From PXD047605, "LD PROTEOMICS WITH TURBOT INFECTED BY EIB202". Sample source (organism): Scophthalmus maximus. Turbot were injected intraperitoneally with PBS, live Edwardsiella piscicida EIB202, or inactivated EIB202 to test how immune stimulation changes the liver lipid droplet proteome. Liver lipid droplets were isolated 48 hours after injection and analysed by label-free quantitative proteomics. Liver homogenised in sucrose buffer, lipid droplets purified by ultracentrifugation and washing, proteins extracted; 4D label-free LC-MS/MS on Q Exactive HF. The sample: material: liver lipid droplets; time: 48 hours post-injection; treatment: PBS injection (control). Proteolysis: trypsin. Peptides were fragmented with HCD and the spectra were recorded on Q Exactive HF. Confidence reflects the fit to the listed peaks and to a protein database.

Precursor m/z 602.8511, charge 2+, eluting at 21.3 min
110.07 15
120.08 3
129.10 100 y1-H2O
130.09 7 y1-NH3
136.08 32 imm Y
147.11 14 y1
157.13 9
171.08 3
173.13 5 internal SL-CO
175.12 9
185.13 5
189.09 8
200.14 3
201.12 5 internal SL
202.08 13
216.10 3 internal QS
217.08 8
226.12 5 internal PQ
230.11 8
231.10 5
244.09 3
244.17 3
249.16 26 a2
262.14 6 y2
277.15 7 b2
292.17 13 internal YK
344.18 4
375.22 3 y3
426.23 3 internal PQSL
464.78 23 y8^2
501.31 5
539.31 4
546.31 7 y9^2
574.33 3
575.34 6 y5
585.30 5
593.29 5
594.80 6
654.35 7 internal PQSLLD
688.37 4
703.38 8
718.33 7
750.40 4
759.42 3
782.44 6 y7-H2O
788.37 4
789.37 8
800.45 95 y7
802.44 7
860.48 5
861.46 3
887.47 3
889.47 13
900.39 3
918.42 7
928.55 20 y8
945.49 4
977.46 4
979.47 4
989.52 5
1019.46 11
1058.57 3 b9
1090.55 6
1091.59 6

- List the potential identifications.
  - LYKPQSLLDK	99%

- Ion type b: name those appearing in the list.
  b2 and b9.

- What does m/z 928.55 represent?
  The signal at m/z 928.55 corresponds to y8, namely the last 8 residues (KPQSLLDK), charge 1+.

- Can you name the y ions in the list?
  y1, y2, y3, y5, y7, y8 and y9.